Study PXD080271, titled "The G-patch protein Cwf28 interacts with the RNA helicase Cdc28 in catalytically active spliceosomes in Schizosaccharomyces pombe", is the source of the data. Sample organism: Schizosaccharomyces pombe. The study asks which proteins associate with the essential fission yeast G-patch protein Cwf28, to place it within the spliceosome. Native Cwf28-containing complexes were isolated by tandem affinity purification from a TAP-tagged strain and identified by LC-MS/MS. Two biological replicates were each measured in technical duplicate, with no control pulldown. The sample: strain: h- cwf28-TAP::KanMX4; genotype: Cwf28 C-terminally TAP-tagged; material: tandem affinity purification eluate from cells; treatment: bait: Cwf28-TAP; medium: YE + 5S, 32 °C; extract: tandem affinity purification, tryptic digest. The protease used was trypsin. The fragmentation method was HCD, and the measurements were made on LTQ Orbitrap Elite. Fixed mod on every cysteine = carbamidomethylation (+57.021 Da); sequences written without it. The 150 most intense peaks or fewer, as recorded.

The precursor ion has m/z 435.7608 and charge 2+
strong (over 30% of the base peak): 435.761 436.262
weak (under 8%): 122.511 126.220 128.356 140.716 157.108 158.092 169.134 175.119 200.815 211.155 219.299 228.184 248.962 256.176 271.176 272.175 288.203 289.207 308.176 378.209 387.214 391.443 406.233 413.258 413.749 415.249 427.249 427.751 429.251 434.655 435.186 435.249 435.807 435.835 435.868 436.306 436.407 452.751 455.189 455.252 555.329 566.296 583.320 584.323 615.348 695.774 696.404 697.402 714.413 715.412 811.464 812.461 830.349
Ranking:
#1 RVPTELR (confidence 95%)
PTMs: none
Theoretical neutral mass: 869.5083 Da
Precursor mass error: -1.4 ppm
Bond coverage: 4 of 6
Protein's organism: Schizosaccharomyces pombe
Neutral mass: 869.507 Da
Peaks accounted for:
m/z 175.119: y1
m/z 288.203: y2
m/z 615.348: y5
m/z 308.176: y5^2
m/z 714.413: y6
m/z 256.176: b2
m/z 583.320: b5
m/z 696.404: b6
m/z 157.108: y1-H2O
m/z 158.092: y1-NH3
m/z 271.176: y2-NH3
m/z 566.296: b5-NH3
m/z 228.184: a2
m/z 427.249: prec-NH3^2
m/z 435.761: prec^2
m/z 289.207: y2 13C
m/z 427.751: prec-NH3^2 13C
m/z 584.323: b5 13C
m/z 697.402: b6 13C
m/z 715.412: y6 13C